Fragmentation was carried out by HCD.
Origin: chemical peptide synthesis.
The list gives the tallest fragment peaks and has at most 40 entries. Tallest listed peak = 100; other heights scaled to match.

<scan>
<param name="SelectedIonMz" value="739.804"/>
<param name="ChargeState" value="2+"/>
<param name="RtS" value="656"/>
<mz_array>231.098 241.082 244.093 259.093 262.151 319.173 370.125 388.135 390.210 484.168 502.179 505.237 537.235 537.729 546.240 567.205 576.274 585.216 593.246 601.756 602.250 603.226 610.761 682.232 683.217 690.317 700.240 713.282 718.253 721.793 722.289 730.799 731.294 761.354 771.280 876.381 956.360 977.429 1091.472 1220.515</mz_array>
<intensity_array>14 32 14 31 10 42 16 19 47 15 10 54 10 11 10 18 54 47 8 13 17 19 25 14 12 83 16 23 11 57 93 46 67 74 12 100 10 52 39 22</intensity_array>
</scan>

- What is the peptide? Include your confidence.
  EEENTDANADAGSR (99%)

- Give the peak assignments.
  231.10 is a2, 241.08 is b2-H2O, 244.09 is internal EN, 259.09 is b2, 262.15 is y2, 319.17 is y3, 370.13 is b3-H2O, 388.14 is b3, 390.21 is y4, 484.17 is b4-H2O, 502.18 is b4, 505.24 is y5, 537.24 is y11-H2O(2+), 537.73 is y11-NH3(2+), 546.24 is y11(2+), 576.27 is y6, 585.22 is b5-H2O, 601.76 is y12-H2O(2+), 602.25 is y12-NH3(2+), 603.23 is b5, 610.76 is y12(2+), 690.32 is y7, 700.24 is b6-H2O, 718.25 is b6, 730.80 is precursor-H2O(2+), 731.29 is precursor-NH3(2+), 761.35 is y8, 771.28 is b7-H2O, 876.38 is y9, 956.36 is b9-H2O, 977.43 is y10, 1091.47 is y11, 1220.52 is y12

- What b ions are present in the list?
  b2, b3, b4, b5 and b6.

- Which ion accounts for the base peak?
  m/z 876.381 is due to y9, that is, the last 9 residues (DANADAGSR), charge 1+.

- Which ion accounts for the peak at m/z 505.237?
  For m/z 505.237, the assignment is y5: the last 5 residues (DAGSR), charge 1+.